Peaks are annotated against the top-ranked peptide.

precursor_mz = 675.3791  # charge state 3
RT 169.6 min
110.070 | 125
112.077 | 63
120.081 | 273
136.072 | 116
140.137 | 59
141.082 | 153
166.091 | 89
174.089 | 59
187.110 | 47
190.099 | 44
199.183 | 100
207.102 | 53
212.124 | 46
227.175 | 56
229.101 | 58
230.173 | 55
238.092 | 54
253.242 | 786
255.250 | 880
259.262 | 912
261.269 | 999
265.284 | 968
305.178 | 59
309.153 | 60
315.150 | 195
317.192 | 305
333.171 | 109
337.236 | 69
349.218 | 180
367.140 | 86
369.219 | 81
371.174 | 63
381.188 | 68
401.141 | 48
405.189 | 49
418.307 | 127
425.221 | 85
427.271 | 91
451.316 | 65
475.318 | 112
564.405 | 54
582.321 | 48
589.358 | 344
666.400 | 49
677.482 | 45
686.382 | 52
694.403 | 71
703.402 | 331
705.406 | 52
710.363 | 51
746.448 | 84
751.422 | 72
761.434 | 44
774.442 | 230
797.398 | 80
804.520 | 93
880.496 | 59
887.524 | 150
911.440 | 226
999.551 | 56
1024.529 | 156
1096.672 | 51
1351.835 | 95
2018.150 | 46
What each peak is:
- 710.363: y6
- 797.398: y7
- 911.440: y8
- 1024.529: y9
- 475.318: b2
- 589.358: b3
- 703.402: b4
- 774.442: b5
- 887.524: b6
- 686.382: b4-NH3
- 1096.672: b8-NH3
- 746.448: a5
- 120.081: F immonium
Match: (tmtpro)-LGNNALLLNSVMSAFR
Match confidence: 99%
Elemental formula: C83[13C]7H151N23[15N]2O25S
Monoisotopic mass: 2023.1209 Da
Intensity explained: 21%
Cleavages seen: 9 of 15
Observed mass: 2023.115 Da

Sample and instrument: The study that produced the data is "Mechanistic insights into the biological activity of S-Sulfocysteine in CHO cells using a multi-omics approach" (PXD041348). The sample was sourced from Cricetulus griseus. Digestion enzyme: trypsin. The measurements were made on timsTOF Pro.